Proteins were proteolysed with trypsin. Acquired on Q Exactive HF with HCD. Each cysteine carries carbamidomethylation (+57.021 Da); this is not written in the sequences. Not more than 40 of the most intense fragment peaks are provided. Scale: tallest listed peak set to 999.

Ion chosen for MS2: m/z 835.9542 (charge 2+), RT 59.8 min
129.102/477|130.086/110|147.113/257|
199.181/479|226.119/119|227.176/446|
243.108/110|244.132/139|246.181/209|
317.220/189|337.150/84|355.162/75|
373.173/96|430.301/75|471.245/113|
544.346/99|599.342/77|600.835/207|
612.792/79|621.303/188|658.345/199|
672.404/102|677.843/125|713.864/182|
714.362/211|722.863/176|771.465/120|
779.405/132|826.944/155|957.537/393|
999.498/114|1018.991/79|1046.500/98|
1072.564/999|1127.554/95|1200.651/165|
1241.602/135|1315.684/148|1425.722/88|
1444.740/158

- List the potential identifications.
  LLEDKN[Deamidated]GEVQNLAVK, near certain, 99%

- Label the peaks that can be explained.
  129.10 = y_1-H2O, 130.09 = y_1-NH3, 147.11 = y_1, 199.18 = a_2, 227.18 = b_2, 243.11 = QN internal, 246.18 = y_2, 317.22 = y_3, 355.16 = EDK-H2O internal, 373.17 = EDK internal, 430.30 = y_4, 471.25 = b_4, 544.35 = y_5, 599.34 = b_5, 600.84 = y_11++, 612.79 = b_11-NH3++, 621.30 = b_11++, 658.35 = y_12++, 672.40 = y_6, 677.84 = b_12++, 713.86 = y_13-H2O++, 714.36 = b_6, 722.86 = y_13++, 771.47 = y_7, 779.41 = y_14++, 826.94 = parent-H2O++, 957.54 = y_9, 999.50 = b_9, 1072.56 = y_10, 1127.55 = b_10, 1200.65 = y_11, 1241.60 = b_11, 1315.68 = y_12, 1425.72 = b_13, 1444.74 = y_13